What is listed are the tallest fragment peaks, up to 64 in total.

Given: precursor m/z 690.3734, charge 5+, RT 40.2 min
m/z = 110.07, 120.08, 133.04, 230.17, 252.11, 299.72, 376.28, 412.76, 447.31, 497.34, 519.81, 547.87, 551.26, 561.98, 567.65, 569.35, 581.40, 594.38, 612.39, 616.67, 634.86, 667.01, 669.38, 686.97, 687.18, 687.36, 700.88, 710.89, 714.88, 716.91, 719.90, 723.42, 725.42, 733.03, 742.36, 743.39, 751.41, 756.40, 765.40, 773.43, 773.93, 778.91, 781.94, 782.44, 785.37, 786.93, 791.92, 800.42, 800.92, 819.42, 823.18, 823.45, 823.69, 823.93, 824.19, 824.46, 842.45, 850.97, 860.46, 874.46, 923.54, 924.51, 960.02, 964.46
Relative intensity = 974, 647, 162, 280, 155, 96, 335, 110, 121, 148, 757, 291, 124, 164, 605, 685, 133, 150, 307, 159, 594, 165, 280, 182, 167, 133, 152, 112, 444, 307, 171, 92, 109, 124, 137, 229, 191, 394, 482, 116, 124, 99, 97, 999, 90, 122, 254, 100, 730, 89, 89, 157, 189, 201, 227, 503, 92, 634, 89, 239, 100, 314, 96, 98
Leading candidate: [TMT6plex]-LVRPEVDVMC[Carbamidomethyl]TAFHDNE[Dehydrated]ETFLK[TMT6plex]K[TMT6plex]
Assignment confidence: less likely
Other candidates: [TMT6plex]-LVRPEVDVMC[Carbamidomethyl]TAFHD[Dehydrated]NEETFLK[TMT6plex]K[TMT6plex] (less likely); [TMT6plex]-LVRPEVDVMC[Carbamidomethyl]TAFHDNEE[Dehydrated]TFLK[TMT6plex]K[TMT6plex] (less likely)
These differ only in where the modification sits.
Organism: Homo sapiens; Observed mass: 3446.831 Da
Fragment matches under the best match: 110.07 (imm(H)); 120.08 (imm(F)); 133.04 (imm(C(cam))); 230.17 (whole tag); 299.72 (b3^2); 376.28 (y1); 412.76 (b5^2); 497.34 (y4^2); 519.81 (b7^2); 547.87 (y5^2); 567.65 (y10^3); 569.35 (b8^2); 581.40 (b3-NH3); 612.39 (y6^2); 616.67 (y11^3); 634.86 (b9^2); 686.97 (precursor-NH3^5); 687.18 (precursor-NH3^5+i); 714.88 (b10^2); 742.36 (b17^3); 756.40 (b11-H2O^2); 765.40 (b11^2); 773.93 (y9-NH3^2); 782.44 (y9^2); 785.37 (b18^3); 791.92 (b12-H2O^2); 800.92 (b12^2); 850.97 (y10^2); 874.46 (b13^2); 924.51 (y11^2); 960.02 (y12^2)

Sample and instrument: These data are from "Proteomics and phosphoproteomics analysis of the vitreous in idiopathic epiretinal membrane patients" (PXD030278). Sample origin: Homo sapiens. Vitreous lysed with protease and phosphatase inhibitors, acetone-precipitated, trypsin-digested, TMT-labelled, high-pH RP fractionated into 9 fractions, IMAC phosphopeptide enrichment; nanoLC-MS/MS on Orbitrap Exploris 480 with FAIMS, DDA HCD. Sample details: material: vitreous humor. Proteins were subjected to digestion with trypsin. The instrument was Orbitrap Exploris 480, and the fragmentation method was HCD.